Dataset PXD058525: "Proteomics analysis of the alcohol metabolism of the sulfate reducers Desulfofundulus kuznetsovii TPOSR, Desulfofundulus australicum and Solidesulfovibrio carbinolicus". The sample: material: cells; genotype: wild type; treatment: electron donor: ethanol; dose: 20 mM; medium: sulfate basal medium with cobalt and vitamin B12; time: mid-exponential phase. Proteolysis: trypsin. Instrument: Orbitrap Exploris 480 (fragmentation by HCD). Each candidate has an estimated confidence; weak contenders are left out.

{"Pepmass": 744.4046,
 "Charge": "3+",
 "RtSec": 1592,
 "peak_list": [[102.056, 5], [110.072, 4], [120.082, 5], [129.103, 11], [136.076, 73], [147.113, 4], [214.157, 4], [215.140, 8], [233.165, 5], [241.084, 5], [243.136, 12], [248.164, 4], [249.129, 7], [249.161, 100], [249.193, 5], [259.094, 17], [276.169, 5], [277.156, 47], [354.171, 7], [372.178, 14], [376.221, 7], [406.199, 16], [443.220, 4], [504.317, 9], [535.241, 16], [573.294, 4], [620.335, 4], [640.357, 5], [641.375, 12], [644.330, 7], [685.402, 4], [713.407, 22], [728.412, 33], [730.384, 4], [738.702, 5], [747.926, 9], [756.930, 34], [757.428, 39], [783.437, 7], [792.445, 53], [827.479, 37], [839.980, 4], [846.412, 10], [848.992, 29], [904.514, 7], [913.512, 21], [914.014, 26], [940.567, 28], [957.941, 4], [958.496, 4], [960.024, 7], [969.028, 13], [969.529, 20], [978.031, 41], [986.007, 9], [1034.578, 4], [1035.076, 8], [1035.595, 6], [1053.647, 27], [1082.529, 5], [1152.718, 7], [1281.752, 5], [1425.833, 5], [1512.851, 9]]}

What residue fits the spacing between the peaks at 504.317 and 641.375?
A gap of 137.058 fits histidine (H), residue mass 137.059.

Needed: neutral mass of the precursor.
In daltons, 2230.192, from (m/z − 1.00728) × 3.

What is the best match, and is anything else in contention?
YLEELASGSEVLIVSHKGATK
Confidence in the match: almost certain, 99%

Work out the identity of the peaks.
{"Imm-E": 102.056, "Imm-H": 110.072, "y1-H2O": 129.103, "Imm-Y": 136.076, "y1": 147.113, "internal-LE-CO": 215.140, "internal-EE-H2O": 241.084, "internal-LE": 243.136, "y2": 248.164, "a2": 249.161, "internal-EE": 259.094, "b2": 277.156, "internal-LEE-H2O": 354.171, "internal-LEE": 372.178, "y4": 376.221, "b3": 406.199, "y5": 504.317, "b4": 535.241, "y6": 641.375, "y14²⁺": 713.407, "y7": 728.412, "y15-H2O²⁺": 747.926, "y15²⁺": 756.930, "y15²⁺ iso1": 757.428, "y16-H2O²⁺": 783.437, "y16²⁺": 792.445, "y8": 827.479, "y17-H2O²⁺": 839.980, "y17²⁺": 848.992, "y18-H2O²⁺": 904.514, "y18²⁺": 913.512, "y18²⁺ iso1": 914.014, "y9": 940.567, "y19-H2O²⁺": 969.028, "y19-NH3²⁺": 969.529, "y19²⁺": 978.031, "y20²⁺": 1034.578, "y20²⁺ iso1": 1035.076, "y10": 1053.647, "y11": 1152.718, "y12": 1281.752, "y14": 1425.833, "y15": 1512.851}

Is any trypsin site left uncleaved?
Total missed: 1 (after K17).

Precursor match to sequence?
Calculation gives m/z 744.4021, hence an error of +3.3 ppm.

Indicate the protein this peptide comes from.
3-dehydroquinate synthase II family protein (C3Y92_17725, A0A4P6HQJ3, Solidesulfovibrio carbinolicus), residues 225 to 245.